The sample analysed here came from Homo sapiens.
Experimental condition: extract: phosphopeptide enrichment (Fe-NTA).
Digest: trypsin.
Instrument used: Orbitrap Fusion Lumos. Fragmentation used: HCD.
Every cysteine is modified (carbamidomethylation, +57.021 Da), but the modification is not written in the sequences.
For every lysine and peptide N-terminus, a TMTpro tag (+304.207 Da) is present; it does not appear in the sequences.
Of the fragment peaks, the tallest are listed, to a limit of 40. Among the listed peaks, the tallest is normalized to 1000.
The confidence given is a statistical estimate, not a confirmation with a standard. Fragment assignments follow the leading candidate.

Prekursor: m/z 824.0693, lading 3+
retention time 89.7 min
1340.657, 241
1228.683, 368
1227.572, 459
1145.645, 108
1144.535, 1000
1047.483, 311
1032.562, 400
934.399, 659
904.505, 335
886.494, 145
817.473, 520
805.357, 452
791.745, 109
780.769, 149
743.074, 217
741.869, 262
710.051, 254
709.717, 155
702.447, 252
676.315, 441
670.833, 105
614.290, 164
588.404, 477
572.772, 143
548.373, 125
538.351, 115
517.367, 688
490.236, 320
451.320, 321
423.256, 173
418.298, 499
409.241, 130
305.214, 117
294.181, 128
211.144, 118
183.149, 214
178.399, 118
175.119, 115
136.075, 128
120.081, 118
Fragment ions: 175.119 (y1 +R) | 490.236 (y4 +SNN) | 676.315 (y5 +W) | 805.357 (y6 +E) | 934.399 (y7 +E) | 1047.483 (y8 +L) | 1144.535 (y9 +P) | 572.772 (y9²⁺) | 418.298 (b1 +L) | 517.367 (b2 +V) | 588.404 (b3 +A) | 702.447 (b4 +N) | 817.473 (b5 +D) | 904.505 (b6 +S) | 1032.562 (b7 +Q) | 1145.645 (b8 +L) | 1227.572 (y10-H3PO4) | 614.290 (y10-H3PO4²⁺) | 1340.657 (y11-H3PO4) | 670.833 (y11-H3PO4²⁺) | 886.494 (b6-H2O) | 1228.683 (b9-H3PO4) | 183.149 (internal-PL-CO) | 211.144 (internal-PL) | 305.214 (whole tag)
Peptide call: LVANDSQLT(ph)PLEEWSNNR - 99%
PTMs: phosphorylation on T9
Precursor mass error: -0.0 ppm
Bond coverage: 15 of 17
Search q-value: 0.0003
Protein: Outer kinetochore KNL1 complex subunit KNL1 (KNL1, Q8NG31)
Position in protein: 1034-1051
Organism: Homo sapiens
Observed mass: 2469.186 Da
Residues the ladder does not order: S15-N17